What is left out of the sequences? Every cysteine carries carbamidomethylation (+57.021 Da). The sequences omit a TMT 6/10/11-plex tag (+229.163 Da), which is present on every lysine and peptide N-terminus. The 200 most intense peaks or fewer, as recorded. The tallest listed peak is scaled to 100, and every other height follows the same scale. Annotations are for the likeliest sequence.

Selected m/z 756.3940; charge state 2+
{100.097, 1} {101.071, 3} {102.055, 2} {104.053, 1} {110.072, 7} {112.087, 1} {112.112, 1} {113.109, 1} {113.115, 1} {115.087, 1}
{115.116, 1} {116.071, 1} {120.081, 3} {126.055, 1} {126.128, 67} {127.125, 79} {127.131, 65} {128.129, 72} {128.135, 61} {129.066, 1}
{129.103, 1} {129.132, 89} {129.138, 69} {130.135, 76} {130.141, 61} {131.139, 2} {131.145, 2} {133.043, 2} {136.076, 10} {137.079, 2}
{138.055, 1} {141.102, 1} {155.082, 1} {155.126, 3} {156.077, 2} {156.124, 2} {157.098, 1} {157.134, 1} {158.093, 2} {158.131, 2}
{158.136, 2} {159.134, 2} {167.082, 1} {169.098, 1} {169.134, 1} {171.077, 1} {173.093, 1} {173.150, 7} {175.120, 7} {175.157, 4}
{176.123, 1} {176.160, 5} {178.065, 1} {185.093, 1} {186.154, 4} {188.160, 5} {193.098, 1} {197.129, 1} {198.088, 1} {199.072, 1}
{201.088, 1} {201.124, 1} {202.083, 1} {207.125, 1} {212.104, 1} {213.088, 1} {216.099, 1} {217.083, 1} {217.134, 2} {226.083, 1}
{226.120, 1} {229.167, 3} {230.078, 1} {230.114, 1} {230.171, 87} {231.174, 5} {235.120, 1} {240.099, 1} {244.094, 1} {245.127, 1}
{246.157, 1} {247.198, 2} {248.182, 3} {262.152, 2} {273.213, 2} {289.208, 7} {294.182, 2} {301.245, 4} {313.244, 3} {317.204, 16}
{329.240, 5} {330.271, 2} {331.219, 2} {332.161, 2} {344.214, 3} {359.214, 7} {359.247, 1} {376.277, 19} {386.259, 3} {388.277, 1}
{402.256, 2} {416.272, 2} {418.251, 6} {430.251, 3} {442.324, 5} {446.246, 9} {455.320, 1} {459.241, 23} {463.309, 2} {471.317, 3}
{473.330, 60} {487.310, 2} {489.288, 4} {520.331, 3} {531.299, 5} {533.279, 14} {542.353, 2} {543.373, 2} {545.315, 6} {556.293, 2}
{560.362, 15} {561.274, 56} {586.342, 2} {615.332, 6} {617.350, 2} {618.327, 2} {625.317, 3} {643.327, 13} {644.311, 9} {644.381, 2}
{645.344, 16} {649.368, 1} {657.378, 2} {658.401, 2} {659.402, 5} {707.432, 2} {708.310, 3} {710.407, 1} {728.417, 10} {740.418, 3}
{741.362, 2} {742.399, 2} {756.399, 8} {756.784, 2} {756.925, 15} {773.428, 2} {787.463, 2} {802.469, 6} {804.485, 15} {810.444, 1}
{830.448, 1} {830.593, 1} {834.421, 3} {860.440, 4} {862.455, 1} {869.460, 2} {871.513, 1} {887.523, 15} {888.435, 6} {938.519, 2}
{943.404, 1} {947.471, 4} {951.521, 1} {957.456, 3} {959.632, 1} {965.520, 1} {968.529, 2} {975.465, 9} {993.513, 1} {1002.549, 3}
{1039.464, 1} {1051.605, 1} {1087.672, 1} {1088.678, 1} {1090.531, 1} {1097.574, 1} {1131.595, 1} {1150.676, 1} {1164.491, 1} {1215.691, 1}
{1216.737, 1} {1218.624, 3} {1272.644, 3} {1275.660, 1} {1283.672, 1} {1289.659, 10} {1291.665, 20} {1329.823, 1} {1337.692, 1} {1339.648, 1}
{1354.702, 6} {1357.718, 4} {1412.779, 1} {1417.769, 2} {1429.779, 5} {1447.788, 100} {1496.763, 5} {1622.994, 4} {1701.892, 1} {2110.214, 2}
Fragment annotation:
376.28: y1
473.33: y2
560.36: y3
707.43: y4
804.49: y5
951.52: y6
317.20: b1
446.25: b2
561.27: b3
708.31: b4
1039.46: b7
359.25: y1-NH3
455.32: y2-H2O
542.35: y3-H2O
787.46: y5-NH3
887.52: y6-CH4SO
1002.55: y7-CH4SO
1131.60: y8-CH4SO
644.31: b4-CH4SO
741.36: b5-CH4SO
888.44: b6-CH4SO
975.47: b7-CH4SO
289.21: a1
418.25: a2
533.28: a3
756.40: prec++
332.16: internal PFS
102.06: E immonium
104.05: M immonium
120.08: F immonium
230.17: intact tag
126.13: tag reporter
127.13: tag reporter
127.13: tag reporter
128.13: tag reporter
128.14: tag reporter
129.13: tag reporter
129.14: tag reporter
130.14: tag reporter
130.14: tag reporter
131.14: tag reporter
131.15: tag reporter
231.17: intact tag 13C
Proposed peptide: SEDM[Oxidation]PFSPK
Assignment confidence: 0.99
PTMs: oxidation on M4 | Elemental formula: C61[13C]8H108N12[15N]2O21S | Calculated monoisotopic mass: 1510.7743 Da | Error: -0.6 ppm | Cleavages seen: 8 of 8 | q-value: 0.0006 | Source protein: TP53-binding protein 1 (TP53BP1, Q12888) | Neutral mass: 1510.773 Da | Stretches of unproven order: none

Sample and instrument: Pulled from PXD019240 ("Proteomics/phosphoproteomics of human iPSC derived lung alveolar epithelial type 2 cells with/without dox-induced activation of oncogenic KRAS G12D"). The sample originates from Homo sapiens. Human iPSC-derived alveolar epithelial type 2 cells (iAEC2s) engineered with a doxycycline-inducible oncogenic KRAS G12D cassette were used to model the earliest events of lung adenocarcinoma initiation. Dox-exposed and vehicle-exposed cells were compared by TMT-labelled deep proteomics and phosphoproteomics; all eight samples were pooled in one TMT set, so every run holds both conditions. Conditions of this sample: strain: iPSC line with NKX2-1 GFP and SFTPC tdTomato reporters; material: iPSC-derived alveolar epithelial type 2 cells; genotype: doxycycline-inducible KRAS G12D in AAVS1; extract: whole proteome; tmt mix: doxycycline vs vehicle. For digestion, trypsin was used. Which instrument? Q Exactive HF-X. Fragments with a clear isotope pattern were recalculated as singly charged ions.